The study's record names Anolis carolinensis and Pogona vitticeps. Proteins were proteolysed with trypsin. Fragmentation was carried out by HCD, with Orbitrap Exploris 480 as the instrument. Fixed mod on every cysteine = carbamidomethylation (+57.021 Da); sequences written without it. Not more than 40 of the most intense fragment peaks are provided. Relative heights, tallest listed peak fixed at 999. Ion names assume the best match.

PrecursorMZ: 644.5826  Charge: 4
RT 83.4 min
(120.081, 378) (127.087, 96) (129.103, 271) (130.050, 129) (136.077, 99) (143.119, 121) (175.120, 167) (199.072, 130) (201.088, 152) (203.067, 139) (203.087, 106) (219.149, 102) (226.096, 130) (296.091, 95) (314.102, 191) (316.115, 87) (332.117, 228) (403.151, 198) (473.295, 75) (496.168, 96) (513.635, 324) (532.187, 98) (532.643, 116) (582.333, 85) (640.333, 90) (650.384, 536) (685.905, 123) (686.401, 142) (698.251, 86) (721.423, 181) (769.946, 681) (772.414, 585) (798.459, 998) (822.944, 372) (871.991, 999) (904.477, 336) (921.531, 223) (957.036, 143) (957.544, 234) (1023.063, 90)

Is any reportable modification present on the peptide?
Modified: yes (acetylation on the N-terminus).

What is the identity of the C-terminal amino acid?
Arginine, symbol R.

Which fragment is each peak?
175.12: y1, 650.38: y10 2+, 685.91: y11 2+, 721.42: y12 2+, 769.95: y13 2+, 513.64: y13 3+, 798.46: y14 2+, 532.64: y14 3+, 871.99: y15 2+, 921.53: y16 2+, 957.04: y17 2+, 130.05: b1, 332.12: b3, 403.15: b4, 532.19: b5, 199.07: b2-H2O, 314.10: b3-H2O, 640.33: parent-NH3 4+, 201.09: internal AE, 203.07: internal SD, 203.09: internal MA, 316.12: internal DAE, 120.08: imm(F), 686.40: y11 2+ isotope, 957.54: y17 2+ isotope

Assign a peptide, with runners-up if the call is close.
[+42.0106]-SSDAEMAVFGPAAPFLRKPEKER
Reliability: 0.99

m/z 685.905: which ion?
That's y11 2+ at m/z 685.905, in other words the last 11 residues (APFLRKPEKER), charge 2+.

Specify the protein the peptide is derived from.
Myosin-4-like (LOC110075058, A0ABM5FMB9, Pogona vitticeps), residues 2 to 24.

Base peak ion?
Ion y15 2+ is the peak at m/z 871.991: the last 15 residues (FGPAAPFLRKPEKER), charge 2+.